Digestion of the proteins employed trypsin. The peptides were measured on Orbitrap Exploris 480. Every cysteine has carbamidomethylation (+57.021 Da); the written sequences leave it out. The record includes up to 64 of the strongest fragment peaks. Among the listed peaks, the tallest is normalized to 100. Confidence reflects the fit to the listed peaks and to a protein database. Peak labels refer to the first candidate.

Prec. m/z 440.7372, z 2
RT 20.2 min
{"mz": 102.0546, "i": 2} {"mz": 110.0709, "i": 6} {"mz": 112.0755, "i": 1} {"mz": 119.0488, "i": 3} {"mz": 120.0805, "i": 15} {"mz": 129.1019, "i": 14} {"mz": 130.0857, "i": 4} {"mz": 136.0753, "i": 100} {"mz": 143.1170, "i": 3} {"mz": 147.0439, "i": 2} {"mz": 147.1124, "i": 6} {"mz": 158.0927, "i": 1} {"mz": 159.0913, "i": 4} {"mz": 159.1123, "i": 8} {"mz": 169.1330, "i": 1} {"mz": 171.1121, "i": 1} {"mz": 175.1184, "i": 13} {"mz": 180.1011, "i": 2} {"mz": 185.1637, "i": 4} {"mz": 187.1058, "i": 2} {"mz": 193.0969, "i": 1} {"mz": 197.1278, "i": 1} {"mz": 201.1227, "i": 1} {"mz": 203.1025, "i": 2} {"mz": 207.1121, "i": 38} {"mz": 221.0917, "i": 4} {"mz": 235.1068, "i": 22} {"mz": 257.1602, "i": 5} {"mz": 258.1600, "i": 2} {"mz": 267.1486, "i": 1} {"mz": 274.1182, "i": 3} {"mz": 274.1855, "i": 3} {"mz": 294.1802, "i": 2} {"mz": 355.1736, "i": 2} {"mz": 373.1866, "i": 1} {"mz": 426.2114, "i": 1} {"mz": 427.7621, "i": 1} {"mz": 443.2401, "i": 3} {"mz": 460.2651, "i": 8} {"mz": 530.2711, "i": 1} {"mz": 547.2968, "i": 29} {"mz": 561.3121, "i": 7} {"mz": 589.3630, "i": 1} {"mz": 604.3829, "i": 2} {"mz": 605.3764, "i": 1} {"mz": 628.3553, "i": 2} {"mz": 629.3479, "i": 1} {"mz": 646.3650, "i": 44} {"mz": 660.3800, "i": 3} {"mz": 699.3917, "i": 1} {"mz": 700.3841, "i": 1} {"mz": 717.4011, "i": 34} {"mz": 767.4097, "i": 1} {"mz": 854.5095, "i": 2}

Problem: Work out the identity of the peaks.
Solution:
y1	175.1184
y2	274.1855
y3	460.2651
y4	547.2968
y5	646.3650
y6	717.4011
b2	235.1068
y1-17	158.0927
y2-17	257.1602
y3-17	443.2401
y4-17	530.2711
y5-18	628.3553
y6-18	699.3917
a2	207.1121
AV-28 internal	143.1170
VS-28 internal	159.1123
AV internal	171.1121
VS internal	187.1058
SW internal	274.1182
VSW-18 internal	355.1736
VSW internal	373.1866
Imm-Y	136.0753
Imm-W	159.0913

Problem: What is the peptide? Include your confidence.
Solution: YAVSWVR - 99%

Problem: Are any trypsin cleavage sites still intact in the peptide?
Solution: Missed sites: 0.